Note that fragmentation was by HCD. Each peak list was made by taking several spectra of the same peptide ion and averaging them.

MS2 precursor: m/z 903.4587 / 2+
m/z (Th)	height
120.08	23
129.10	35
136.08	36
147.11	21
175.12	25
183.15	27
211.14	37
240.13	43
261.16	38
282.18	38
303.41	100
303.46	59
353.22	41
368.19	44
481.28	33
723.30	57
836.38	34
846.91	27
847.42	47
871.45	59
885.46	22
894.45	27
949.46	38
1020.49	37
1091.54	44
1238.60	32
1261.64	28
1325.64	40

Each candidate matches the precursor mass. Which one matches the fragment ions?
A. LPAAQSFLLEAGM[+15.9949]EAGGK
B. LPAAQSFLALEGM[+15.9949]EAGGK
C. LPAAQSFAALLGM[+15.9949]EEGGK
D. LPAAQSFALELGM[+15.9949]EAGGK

Best fit: C

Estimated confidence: 99%
Peak labels:
| m/z | ion |
|---|---|
| 120.08 | F immonium |
| 129.10 | y(1)-18 |
| 147.11 | y(1) |
| 183.15 | a(2) |
| 211.14 | b(2) |
| 240.13 | int PAA |
| 261.16 | y(3) |
| 282.18 | b(3) |
| 353.22 | b(4) |
| 368.19 | int PAAQ |
| 481.28 | b(5) |
| 723.30 | y(7) |
| 836.38 | y(8) |
| 846.91 | y(17)^2 |
| 847.42 | y(17)^2 M+1 |
| 871.45 | prec-64^2 |
| 885.46 | y(9)-64 |
| 894.45 | prec-18^2 |
| 949.46 | y(9) |
| 1020.49 | y(10) |
| 1091.54 | y(11) |
| 1238.60 | y(12) |
| 1261.64 | y(13)-64 |
| 1325.64 | y(13) |